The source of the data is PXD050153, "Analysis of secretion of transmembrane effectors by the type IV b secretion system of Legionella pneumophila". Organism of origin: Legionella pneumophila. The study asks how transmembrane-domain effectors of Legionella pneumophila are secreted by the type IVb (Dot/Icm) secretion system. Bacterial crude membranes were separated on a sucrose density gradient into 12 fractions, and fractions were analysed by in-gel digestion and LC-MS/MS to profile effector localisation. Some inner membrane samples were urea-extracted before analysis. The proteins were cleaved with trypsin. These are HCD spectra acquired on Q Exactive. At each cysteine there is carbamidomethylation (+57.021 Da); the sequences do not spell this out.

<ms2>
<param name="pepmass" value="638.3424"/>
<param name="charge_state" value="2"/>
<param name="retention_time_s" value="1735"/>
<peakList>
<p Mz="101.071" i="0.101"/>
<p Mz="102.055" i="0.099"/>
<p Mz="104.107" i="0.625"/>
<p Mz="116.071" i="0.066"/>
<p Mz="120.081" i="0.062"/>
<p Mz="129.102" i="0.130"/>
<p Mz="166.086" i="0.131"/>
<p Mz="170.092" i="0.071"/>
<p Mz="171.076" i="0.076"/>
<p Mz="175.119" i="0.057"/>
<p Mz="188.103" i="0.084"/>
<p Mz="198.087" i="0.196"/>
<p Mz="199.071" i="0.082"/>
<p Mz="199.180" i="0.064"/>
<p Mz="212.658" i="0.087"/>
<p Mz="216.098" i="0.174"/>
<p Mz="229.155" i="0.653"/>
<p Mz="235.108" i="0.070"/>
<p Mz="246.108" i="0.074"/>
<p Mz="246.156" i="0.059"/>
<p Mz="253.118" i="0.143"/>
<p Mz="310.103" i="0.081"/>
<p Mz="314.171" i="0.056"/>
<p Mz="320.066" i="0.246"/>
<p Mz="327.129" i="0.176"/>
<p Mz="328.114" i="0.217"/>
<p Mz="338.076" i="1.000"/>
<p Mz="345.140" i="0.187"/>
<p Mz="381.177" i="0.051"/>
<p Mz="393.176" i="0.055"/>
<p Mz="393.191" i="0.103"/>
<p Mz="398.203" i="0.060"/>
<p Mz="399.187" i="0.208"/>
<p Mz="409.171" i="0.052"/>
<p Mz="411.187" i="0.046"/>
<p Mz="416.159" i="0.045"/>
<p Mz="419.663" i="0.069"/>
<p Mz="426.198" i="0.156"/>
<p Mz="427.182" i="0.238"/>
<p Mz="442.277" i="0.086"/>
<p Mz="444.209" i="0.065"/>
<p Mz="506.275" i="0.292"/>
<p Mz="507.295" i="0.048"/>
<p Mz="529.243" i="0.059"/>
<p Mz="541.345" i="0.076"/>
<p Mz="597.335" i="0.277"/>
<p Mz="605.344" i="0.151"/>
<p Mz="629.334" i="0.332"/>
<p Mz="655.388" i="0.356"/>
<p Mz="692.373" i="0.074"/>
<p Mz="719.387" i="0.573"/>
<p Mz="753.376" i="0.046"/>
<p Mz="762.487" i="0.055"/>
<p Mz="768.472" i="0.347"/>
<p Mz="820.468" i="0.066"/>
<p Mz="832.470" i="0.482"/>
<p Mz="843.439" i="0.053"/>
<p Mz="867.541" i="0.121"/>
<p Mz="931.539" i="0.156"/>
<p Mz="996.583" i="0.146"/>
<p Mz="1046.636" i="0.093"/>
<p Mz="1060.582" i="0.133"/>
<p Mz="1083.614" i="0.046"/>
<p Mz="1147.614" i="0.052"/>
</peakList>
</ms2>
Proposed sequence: QSEVINVLM(+15.99)AR
ID confidence: 99%
Modifications: oxidation on M9 | Molecular formula: C53H94N16O18S | Precursor error: +3.9 ppm | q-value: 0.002 | Residues whose order the peaks leave open: none
Identified fragments:
* 719.387 = y6
* 832.470 = y7
* 655.388 = y6-64
* 768.472 = y7-64
* 629.334 = prec-18^2
* 506.275 = y4
* 427.182 = b4-17
* 328.114 = b3-17
* 198.087 = b2-18
* 345.140 = b3
* 327.129 = b3-18
* 216.098 = b2
* 931.539 = y8
* 426.198 = b4-18
* 605.344 = y5
* 996.583 = y9-64
* 1060.582 = y9
* 867.541 = y8-64
* 393.191 = y3
* 101.071 = a1
* 102.055 = Imm-E
* 442.277 = y4-64
* 188.103 = a2
* 199.071 = b2-17
* 541.345 = y5-64
* 444.209 = b4
* 246.156 = y2
* 175.119 = y1
* 1147.614 = y10
* 753.376 = b7-17
* 1083.614 = y10-64